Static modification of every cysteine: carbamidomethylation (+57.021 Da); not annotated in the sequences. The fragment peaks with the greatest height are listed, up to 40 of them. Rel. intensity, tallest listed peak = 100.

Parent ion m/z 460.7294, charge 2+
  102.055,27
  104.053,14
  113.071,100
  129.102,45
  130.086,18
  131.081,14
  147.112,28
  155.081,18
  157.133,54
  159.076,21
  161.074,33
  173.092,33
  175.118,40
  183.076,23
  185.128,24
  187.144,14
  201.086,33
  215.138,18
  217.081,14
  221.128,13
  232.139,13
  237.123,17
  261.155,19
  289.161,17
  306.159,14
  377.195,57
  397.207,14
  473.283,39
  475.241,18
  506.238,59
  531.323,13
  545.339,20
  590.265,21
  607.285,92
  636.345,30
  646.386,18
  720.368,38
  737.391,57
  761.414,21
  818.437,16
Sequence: EALTEAMR (confidence 99%)
Modifications: none
Calculated monoisotopic mass: 919.4433 Da
Matched intensity: 38%
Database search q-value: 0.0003
Source protein: tripeptidyl-peptidase II (AXG93_2415s1050, A0A176VXA7)
Taxon: Marchantia polymorpha
Residues the ladder does not order: E1-A2
Matched peaks:
ion	m/z
a1	102.055
Imm-M	104.053
a2	173.092
y1	175.118
b2-18	183.076
b2	201.086
y2	306.159
y3	377.195
b4-18	397.207
y4	506.238
y5	607.285
y6	720.368

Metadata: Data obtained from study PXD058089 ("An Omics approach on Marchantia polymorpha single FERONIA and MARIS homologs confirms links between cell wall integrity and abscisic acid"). This sample is of Marchantia polymorpha origin. Sample conditions: run type: fraction series; material: thallus with rhizoids; pooled conditions: Tak-1, Tak-2, Mpfer-1, Mpmri-1; extract: strong cation exchange fractionation; fraction: SCX fraction 6. Enzymatic digestion was performed using trypsin. These are HCD spectra acquired on Q Exactive Plus.